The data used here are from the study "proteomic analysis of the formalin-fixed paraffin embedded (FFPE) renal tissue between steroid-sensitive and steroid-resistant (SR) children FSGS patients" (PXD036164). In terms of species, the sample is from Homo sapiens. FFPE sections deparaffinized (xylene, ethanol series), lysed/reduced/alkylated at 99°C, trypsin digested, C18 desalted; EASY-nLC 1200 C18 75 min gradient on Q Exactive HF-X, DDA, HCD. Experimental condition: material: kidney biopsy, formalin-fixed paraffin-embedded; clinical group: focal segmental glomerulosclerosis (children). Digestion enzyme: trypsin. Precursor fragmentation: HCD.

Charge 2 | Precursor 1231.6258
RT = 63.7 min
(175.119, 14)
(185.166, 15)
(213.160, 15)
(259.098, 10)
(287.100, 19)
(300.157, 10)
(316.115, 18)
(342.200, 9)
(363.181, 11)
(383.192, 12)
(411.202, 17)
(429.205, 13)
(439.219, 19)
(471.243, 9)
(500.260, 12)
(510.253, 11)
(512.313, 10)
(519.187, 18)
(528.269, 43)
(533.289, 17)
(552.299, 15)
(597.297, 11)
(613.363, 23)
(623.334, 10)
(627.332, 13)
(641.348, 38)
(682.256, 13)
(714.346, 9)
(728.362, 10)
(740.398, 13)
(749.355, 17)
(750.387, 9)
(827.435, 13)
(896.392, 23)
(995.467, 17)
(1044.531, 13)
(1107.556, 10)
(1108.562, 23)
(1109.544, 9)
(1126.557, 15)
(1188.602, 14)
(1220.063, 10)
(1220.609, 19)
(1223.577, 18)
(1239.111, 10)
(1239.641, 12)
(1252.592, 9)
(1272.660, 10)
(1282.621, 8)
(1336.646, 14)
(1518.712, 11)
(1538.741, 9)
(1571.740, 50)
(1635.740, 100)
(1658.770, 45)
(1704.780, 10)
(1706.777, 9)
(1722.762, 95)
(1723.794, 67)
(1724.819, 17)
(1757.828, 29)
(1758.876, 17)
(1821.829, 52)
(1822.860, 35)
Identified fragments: 175.119: y1 +R, 363.181: y3 +GM, 533.289: y5 +GL, 749.355: y7 +SE, 896.392: y8 +M(+15.99), 995.467: y9 +V, 1108.562: y10 +L, 1223.577: y11 +D, 1336.646: y12 +L, 1538.741: y14 +SD, 1635.740: y15 +P, 213.160: b2 +LV, 342.200: b3 +E, 471.243: b4 +E, 528.269: b5 +G, 641.348: b6 +I, 827.435: b8 +VS, 1126.557: b11 +PSD, 1239.641: b12 +L, 1272.660: y12-CH4SO, 1704.780: y16-H2O, 510.253: b5-H2O, 623.334: b6-H2O, 185.166: a2, 316.115: internal-EEG
Best hit: LVEEGIVSPSDLDLVM(+15.99)SEGLGMR
Match confidence: confident
Molecular formula: C104H176N26O38S2
Cleavages seen: 16 of 22
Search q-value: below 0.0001
Source protein: Lambda-crystallin homolog (CRYL1, Q9Y2S2)
Organism: Homo sapiens
Order not shown by the fragments: L1-V2, V7-S8, S10-D11, S17-E18, G19-L20, G21-M22